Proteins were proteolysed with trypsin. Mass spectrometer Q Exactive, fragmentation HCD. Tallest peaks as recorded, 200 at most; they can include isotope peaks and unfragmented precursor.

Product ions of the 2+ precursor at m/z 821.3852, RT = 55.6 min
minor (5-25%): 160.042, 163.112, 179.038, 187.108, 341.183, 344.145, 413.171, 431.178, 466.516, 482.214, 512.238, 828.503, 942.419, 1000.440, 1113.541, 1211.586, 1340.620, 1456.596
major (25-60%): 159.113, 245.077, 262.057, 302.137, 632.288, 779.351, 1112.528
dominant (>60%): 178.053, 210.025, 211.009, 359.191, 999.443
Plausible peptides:
  SVDEVLGYFGTDPDK, probability 99%
Modified residues: none
Mass error: -0.7 ppm
Share of listed intensity explained: 60%
Cleavages seen: 9 of 14
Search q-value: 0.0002
Precursor neutral mass: 1640.756 Da
Order not shown by the fragments: S1-V2, G10-D12, P13-K15
Interpreted peaks: y3 = 359.191, y6 = 632.288, y7 = 779.351, y8 = 942.419, y9 = 999.443, y10 = 1112.528, y11 = 1211.586, y12 = 1340.620, b2 = 187.108, b3 = 302.137, b4 = 431.178, y3-H2O = 341.183, b4-H2O = 413.171, b5-H2O = 512.238, a2 = 159.113, internal DE = 245.077, internal VDE = 344.145, y9 iso1 = 1000.440, y10 iso1 = 1113.541